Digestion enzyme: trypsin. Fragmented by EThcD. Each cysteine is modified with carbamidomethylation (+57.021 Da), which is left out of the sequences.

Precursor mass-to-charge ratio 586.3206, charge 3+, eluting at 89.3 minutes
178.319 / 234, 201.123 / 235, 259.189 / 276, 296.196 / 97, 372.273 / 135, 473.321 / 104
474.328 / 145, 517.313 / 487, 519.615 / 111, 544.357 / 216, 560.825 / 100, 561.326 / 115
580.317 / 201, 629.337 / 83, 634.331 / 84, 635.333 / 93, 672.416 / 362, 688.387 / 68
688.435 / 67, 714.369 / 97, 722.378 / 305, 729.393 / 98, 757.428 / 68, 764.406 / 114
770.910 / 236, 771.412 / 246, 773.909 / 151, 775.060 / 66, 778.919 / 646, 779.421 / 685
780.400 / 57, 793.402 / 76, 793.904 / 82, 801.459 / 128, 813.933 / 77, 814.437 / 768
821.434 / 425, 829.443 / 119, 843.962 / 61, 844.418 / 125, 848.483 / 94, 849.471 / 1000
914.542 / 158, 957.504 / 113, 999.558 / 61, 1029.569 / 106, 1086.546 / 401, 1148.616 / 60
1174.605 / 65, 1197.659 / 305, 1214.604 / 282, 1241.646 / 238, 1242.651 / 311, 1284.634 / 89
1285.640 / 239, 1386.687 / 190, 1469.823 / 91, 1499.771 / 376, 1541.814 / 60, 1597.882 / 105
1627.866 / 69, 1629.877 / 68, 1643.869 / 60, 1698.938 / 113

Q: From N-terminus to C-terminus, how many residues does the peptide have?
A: 15 residues long.

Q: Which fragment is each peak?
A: b2 at 201.123 | z2 at 259.189 | b3-18 at 296.196 | z3 at 372.273 | z4 at 473.321 | z4+1 at 474.328 | c4 at 517.313 | y13^3+ at 519.615 | z5 at 544.357 | precursor-18^3+ at 580.317 | y11^2+ at 629.337 | z6 at 672.416 | y6 at 688.435 | z12^2+ at 714.369 | y12^2+ at 722.378 | c6 at 729.393 | z13^2+ at 770.910 | z13^2+ isotope at 771.412 | y13^2+ at 778.919 | y13^2+ isotope at 779.421 | z7 at 801.459 | c14^2+ at 814.437 | z14^2+ at 821.434 | y14^2+ at 829.443 | c7 at 844.418 | z8 at 914.542 | c8 at 957.504 | z9 at 1029.569 | c9 at 1086.546 | c10 at 1214.604 | z11 at 1241.646 | z11+1 at 1242.651 | c11-1 at 1284.634 | c11 at 1285.640 | c12 at 1386.687 | c13 at 1499.771 | z13+1 at 1541.814 | c14 at 1627.866

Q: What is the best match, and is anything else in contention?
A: VTLWDPDLEQATIKK
How sure: secure, 99%
Next best: none